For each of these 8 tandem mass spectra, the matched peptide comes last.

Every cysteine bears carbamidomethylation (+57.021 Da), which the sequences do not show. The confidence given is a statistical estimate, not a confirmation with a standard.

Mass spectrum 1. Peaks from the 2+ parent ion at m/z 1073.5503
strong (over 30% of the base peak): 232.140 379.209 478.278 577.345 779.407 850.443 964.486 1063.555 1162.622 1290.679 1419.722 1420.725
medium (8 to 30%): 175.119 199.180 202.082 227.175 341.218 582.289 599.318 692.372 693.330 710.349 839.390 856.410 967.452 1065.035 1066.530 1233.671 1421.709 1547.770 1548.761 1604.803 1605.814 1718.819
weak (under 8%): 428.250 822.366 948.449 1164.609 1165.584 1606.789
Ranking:
#1 LLNSNGQEGAVVNASDVVFGR, 99%
Formula: C91H148N28O32 | Intensity explained: 94% | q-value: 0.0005 | From protein: Large ribosomal subunit protein uL4 (rplD, Q2SU28)
Peak labels: 175.119 is y1, 199.180 is a2, 202.082 is internal NS, 227.175 is b2, 232.140 is y2, 341.218 is b3, 379.209 is y3, 428.250 is b4, 478.278 is y4, 577.345 is y5, 582.289 is b6-NH3, 599.318 is b6, 692.372 is y6, 710.349 is b7-NH3, 779.407 is y7, 839.390 is b8-NH3, 850.443 is y8, 856.410 is b8, 964.486 is y9, 967.452 is b10-NH3, 1063.555 is y10, 1065.035 is p-NH3²⁺, 1162.622 is y11, 1164.609 is b12-H2O, 1165.584 is b12-NH3, 1233.671 is y12, 1290.679 is y13, 1419.722 is y14, 1420.725 is y14 isotope, 1547.770 is y15, 1548.761 is y15 isotope, 1604.803 is y16, 1605.814 is y16 isotope

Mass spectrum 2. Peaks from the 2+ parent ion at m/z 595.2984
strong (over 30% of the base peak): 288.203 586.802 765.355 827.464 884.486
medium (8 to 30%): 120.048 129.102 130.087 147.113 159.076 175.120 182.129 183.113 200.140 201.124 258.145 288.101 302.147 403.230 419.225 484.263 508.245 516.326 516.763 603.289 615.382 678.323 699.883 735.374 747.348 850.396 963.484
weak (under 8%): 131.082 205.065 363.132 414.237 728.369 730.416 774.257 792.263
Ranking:
#1 GTM(ox)GPDVIDIR, 99%
Formula: C49H84N14O18S | Intensity explained: 46% | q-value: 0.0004 | From protein: Citrate synthase (gltA, A0AAW9CW84)
Peak labels: 131.082 is a2, 159.076 is b2, 175.120 is y1, 205.065 is internal M(ox)G, 288.101 is b3-H2O, 288.203 is y2, 363.132 is b4, 403.230 is y3, 414.237 is y7²⁺, 615.382 is y5, 730.416 is y6, 827.464 is y7, 884.486 is y8

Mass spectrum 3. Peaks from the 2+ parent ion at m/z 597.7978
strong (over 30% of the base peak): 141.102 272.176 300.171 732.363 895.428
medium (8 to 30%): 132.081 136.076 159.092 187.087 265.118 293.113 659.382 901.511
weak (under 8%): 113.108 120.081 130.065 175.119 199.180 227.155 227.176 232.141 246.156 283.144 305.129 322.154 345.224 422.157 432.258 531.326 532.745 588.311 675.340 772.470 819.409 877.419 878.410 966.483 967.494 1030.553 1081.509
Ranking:
#1 LWYGSNEVAR, 99%
Formula: C54H79N15O16 | Intensity explained: 59% | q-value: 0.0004 | From protein: Ecotin family protein (C7S16_2479, A0AAW9CUL8)
Peak labels: 136.076 is immonium Y, 159.092 is immonium W, 175.119 is y1, 246.156 is y2, 272.176 is a2, 300.171 is b2, 345.224 is y3, 532.745 is y9-NH3²⁺, 588.311 is y5, 675.340 is y6, 732.363 is y7, 877.419 is y8-H2O, 895.428 is y8, 1081.509 is y9

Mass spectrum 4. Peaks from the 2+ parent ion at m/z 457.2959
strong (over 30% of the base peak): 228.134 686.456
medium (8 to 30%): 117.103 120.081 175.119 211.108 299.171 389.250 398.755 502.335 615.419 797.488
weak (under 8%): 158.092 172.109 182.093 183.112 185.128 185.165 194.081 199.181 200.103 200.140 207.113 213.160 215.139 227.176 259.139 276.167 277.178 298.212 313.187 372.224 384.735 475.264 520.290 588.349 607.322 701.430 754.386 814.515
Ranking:
#1 VQALIITR, 99%
Formula: C41H76N12O11 | Intensity explained: 82% | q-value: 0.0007 | From protein: Ribokinase (C7S16_2192, A0AAW9CZJ3)
Peak labels: 158.092 is y1-NH3, 172.109 is internal QA-CO, 175.119 is y1, 185.128 is internal AL, 199.181 is internal LI-CO, 200.103 is internal QA, 200.140 is a2, 211.108 is b2-NH3, 215.139 is internal IT, 227.176 is internal LI, 228.134 is b2, 259.139 is y2-NH3, 276.167 is y2, 298.212 is internal ALI, 299.171 is b3, 313.187 is internal QAL, 372.224 is y3-NH3, 389.250 is y3, 398.755 is y7-H2O²⁺, 502.335 is y4, 615.419 is y5, 686.456 is y6, 797.488 is y7-NH3, 814.515 is y7

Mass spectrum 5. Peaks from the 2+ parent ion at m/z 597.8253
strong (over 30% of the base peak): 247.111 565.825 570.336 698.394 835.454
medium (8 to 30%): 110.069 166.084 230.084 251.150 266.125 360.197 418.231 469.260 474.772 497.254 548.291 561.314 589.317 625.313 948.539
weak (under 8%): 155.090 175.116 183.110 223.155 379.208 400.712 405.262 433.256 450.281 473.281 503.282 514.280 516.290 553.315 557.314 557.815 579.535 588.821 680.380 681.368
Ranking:
#1 VM(ox)IHQPLGGAR, 99%
Formula: C51H87N17O14S | Intensity explained: 85% | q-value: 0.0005 | From protein: ATP-dependent Clp protease proteolytic subunit (clpP, Q2SWQ6)
Peak labels: 110.069 is immonium H, 223.155 is internal IH-CO, 247.111 is b2, 251.150 is internal IH, 266.125 is internal HQ, 360.197 is b3, 379.208 is internal IHQ, 418.231 is b7²⁺, 433.256 is b4-CH4SO, 469.260 is a4, 473.281 is y5, 474.772 is y9²⁺, 497.254 is b4, 516.290 is y10-CH4SO²⁺, 548.291 is y10²⁺, 553.315 is y6-NH3, 561.314 is b5-CH4SO, 565.825 is p-CH4SO²⁺, 570.336 is y6, 588.821 is p-H2O²⁺, 589.317 is p-NH3²⁺, 625.313 is b5, 681.368 is y7-NH3, 698.394 is y7, 835.454 is b7, 948.539 is y9

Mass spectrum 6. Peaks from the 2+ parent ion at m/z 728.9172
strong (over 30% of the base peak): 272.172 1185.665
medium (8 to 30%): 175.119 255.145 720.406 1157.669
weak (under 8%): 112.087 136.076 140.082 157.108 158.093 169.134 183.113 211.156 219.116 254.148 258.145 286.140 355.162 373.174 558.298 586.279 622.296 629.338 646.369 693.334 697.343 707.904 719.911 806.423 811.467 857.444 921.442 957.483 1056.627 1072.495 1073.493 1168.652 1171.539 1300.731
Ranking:
#1 RVVYQPVTIEPR, 90%
Formula: C66H109N19O18 | Intensity explained: 71% | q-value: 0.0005 | From protein: NADH-quinone oxidoreductase subunit C (nuoC, Q2SZN3)
Peak labels: 112.087 is immonium R-NH3, 136.076 is immonium Y, 157.108 is y1-H2O, 158.093 is y1-NH3, 175.119 is y1, 255.145 is y2-NH3, 272.172 is y2, 629.338 is b5-NH3, 646.369 is b5, 719.911 is p-H2O²⁺, 720.406 is p-NH3²⁺, 811.467 is y7, 1056.627 is b9, 1157.669 is a10, 1168.652 is b10-NH3, 1185.665 is b10, 1300.731 is y11

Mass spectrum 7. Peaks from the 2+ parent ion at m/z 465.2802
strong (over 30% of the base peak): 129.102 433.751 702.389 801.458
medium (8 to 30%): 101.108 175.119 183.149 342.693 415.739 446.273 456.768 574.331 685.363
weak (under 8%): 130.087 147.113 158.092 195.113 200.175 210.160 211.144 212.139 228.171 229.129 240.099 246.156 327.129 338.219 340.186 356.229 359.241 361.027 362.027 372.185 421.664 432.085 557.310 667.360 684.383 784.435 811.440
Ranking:
#1 KVQQSLAR, 99%
Formula: C39H72N14O12 | Intensity explained: 60% | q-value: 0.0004 | From protein: RNA polymerase-binding transcription factor DksA (dksA, A0AAW9CXC8)
Peak labels: 101.108 is a1, 158.092 is y1-NH3, 175.119 is y1, 200.175 is a2, 210.160 is b2-H2O, 211.144 is b2-NH3, 228.171 is b2, 229.129 is y2-NH3, 246.156 is y2, 338.219 is b3-H2O, 342.693 is y6-H2O²⁺, 356.229 is b3, 359.241 is y3, 446.273 is y4, 456.768 is p-NH3²⁺, 557.310 is y5-NH3, 574.331 is y5, 684.383 is y6-H2O, 685.363 is y6-NH3, 702.389 is y6, 784.435 is y7-NH3, 801.458 is y7

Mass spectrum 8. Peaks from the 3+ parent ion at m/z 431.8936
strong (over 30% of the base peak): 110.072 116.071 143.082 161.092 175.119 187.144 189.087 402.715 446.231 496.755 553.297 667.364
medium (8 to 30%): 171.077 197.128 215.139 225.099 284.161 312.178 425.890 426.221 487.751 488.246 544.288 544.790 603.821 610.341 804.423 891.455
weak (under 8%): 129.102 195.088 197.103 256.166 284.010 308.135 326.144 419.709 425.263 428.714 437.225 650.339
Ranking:
#1 STITSHGGQIHR, 99%
Formula: C53H88N20O18 | Intensity explained: 85% | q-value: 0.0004 | From protein: Small ribosomal subunit protein bS6 (rpsF, Q2SWJ9)
Peak labels: 110.072 is immonium H, 161.092 is a2, 171.077 is b2-H2O, 175.119 is y1, 187.144 is internal TI-CO, 189.087 is b2, 195.088 is internal HG, 197.103 is internal SH-CO, 197.128 is internal TI-H2O, 215.139 is internal TI, 225.099 is internal SH, 284.161 is b3-H2O, 308.135 is internal TSH-H2O, 312.178 is y2, 326.144 is internal TSH, 402.715 is y7²⁺, 425.263 is y3, 425.890 is p-H2O³⁺, 426.221 is p-NH3³⁺, 437.225 is y8-H2O²⁺, 446.231 is y8²⁺, 487.751 is y9-H2O²⁺, 488.246 is y9-NH3²⁺, 496.755 is y9²⁺, 544.288 is y10-H2O²⁺, 544.790 is y10-H2O²⁺ isotope, 553.297 is y10²⁺, 603.821 is y11²⁺, 610.341 is y5, 650.339 is y6-NH3, 667.364 is y6, 804.423 is y7, 891.455 is y8

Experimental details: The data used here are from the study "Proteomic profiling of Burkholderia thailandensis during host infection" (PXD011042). The study covers Homo sapiens and Burkholderia thailandensis. The study applies BONCAT labelling (azidonorleucine incorporated through an engineered methionyl-tRNA synthetase, then biotin click chemistry and streptavidin enrichment) to Burkholderia thailandensis. It profiles the bacterial proteome during infection of A549 human lung epithelial cells and compares it with bacterial monoculture in LB. Input lysates and enriched eluates were analysed, with three biological replicates per condition for the quantitative comparison. Protease used: trypsin. MS/MS acquired on Q Exactive.